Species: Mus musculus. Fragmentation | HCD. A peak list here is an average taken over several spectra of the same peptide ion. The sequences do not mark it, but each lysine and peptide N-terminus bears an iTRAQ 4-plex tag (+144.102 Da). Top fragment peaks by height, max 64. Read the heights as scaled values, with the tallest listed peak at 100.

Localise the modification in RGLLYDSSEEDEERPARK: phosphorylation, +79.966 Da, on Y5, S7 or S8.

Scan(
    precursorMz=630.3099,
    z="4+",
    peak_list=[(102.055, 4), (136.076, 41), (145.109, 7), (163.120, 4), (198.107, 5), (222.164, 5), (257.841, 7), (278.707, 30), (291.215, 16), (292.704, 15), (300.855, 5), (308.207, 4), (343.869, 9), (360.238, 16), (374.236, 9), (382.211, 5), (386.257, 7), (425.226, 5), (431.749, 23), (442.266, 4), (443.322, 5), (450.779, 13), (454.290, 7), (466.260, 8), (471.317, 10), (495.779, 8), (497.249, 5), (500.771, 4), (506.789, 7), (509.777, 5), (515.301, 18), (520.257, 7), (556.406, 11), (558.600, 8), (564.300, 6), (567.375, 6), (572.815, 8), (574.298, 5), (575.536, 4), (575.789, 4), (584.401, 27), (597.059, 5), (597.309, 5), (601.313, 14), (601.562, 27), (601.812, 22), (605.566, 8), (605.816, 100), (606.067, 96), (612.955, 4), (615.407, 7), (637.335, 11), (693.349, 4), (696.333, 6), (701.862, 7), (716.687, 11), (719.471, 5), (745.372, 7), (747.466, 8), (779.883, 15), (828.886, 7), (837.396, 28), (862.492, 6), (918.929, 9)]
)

The modification is assigned to S7: RGLLYDS(+79.97)SEEDEERPARK. y11^3 at 497.249 and y11^2 at 745.372: consistent with S7, not with S8. ion(s): b5^2 at 374.236, b6^2 at 431.749 and b5 at 747.466 | fits: S7 | does not fit: Y5.

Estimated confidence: 85%
Could also be: RGLLYDSS(+79.97)EEDEERPARK - 10%
Interpreted peaks under the best match: parent-H3PO4^4 (605.816) | parent-H3PO4^4 isotope (606.067) | imm. Y (136.076) | y13-H3PO4^2 (837.396) | b4 (584.401) | b6^2 (431.749) | y7^2 (515.301) | y1 (291.215) | b4^2 (292.704) | y12-H3PO4^2 (779.883) | y6^2 (450.779) | a4 (556.406) | y9^2 (637.335) | b3 (471.317) | y14-H3PO4^2 (918.929) | y7^3 (343.869) | b5^2 (374.236) | y8^2 (572.815) | b5 (747.466) | b7-H3PO4^2 (466.260) | y10^2 (701.862) | y5^2 (386.257) | y5^3 (257.841) | tag ion (145.109) | y11^2 (745.372) | y4 (615.407) | y7-NH3^2 (506.789) | b3-NH3 (454.290) | y8-NH3^2 (564.300) | b11-H3PO4^2 (696.333) | b4-NH3 (567.375) | b6 (862.492) | a3 (443.322) | b8-H3PO4^2 (509.777) | y9^3 (425.226) | y8^3 (382.211) | a5 (719.471) | y6^3 (300.855) | b9-H3PO4^2 (574.298) | y11^3 (497.249) | y6-NH3^2 (442.266) | y10-NH3^2 (693.349) | y4^2 (308.207) | imm. E (102.055)